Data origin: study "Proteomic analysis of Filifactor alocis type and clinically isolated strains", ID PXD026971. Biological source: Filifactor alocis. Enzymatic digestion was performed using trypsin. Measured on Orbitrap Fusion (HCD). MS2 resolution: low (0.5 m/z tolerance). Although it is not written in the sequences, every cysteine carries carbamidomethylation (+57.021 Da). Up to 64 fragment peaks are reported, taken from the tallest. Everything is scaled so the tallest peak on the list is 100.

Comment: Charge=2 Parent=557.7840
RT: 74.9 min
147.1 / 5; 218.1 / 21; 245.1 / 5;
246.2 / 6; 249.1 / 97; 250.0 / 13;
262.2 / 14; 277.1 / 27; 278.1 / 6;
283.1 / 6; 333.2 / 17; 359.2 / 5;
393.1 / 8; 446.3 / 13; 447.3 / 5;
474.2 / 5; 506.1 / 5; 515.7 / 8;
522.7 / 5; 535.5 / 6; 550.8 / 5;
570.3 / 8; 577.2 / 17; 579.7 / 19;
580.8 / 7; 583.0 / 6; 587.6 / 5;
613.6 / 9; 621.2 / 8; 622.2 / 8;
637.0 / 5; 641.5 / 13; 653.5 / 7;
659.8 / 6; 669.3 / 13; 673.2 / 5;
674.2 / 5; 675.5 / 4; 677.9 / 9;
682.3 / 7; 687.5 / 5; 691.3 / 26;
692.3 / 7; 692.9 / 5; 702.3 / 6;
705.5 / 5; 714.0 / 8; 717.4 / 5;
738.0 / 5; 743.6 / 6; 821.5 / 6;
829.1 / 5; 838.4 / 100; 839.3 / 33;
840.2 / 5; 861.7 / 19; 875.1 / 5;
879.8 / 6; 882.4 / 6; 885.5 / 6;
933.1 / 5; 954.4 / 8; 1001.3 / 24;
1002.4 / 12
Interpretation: LYFNMLDAK
Estimated confidence: 99%
Could also be: none close
Calculated monoisotopic mass: 1113.5529 Da | Mass error: +0.5 ppm | Matched intensity: 56% | Bond coverage: 8 of 8 | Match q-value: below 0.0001 | From protein: Uncharacterized protein (HMPREF0389_00374, D6GS18)
Annotated peaks:
- 147.1: y1
- 218.1: y2
- 249.1: a2
- 277.1: b2
- 333.2: y3
- 446.3: y4
- 447.3: y4 isotope
- 577.2: y5
- 669.3: b5
- 673.2: y6-H2O
- 691.3: y6
- 692.3: y6 isotope
- 838.4: y7
- 839.3: y7 isotope
- 1001.3: y8
- 1002.4: y8 isotope